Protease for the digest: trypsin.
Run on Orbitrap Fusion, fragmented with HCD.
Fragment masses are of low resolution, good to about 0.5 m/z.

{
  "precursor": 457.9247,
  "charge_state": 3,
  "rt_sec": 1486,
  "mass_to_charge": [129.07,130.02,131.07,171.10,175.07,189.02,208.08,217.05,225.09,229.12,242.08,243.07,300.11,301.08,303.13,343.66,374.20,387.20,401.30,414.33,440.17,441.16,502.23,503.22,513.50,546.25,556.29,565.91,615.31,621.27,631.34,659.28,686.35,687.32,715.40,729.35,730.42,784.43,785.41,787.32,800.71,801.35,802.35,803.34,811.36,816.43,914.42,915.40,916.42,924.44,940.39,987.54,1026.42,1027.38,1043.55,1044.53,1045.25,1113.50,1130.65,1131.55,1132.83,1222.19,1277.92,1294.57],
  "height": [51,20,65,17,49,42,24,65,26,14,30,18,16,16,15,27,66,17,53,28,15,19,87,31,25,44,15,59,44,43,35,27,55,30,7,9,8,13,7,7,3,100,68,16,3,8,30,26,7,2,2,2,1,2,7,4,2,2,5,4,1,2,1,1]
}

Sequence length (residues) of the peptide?
Its length is 12 residues.

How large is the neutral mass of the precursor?
The expression (m/z − 1.00728) × 3 evaluates to 1370.752 Da.

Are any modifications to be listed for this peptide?
Nope.

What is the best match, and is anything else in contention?
1. LQSEIDALKAQR	0.99

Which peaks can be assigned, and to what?
175.07 y1; 303.13 y2; 374.20 y3; 502.23 y4; 615.31 y5; 686.35 y6; 801.35 y7; 401.30 y7(2+); 914.42 y8; 1043.55 y9; 1130.65 y10; 565.91 y10(2+); 242.08 b2; 225.09 b2-NH3; 440.17 b4-H2O; 441.16 b4-NH3; 301.08 a3; 729.35 a7; 343.66 y6(2+) or b6(2+); 503.22 y4 13C; 687.32 y6 13C; 1044.53 y9 13C; 1131.55 y10 13C

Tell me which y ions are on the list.
y1, y2, y3, y4, y5, y6, y7, y8, y9 and y10.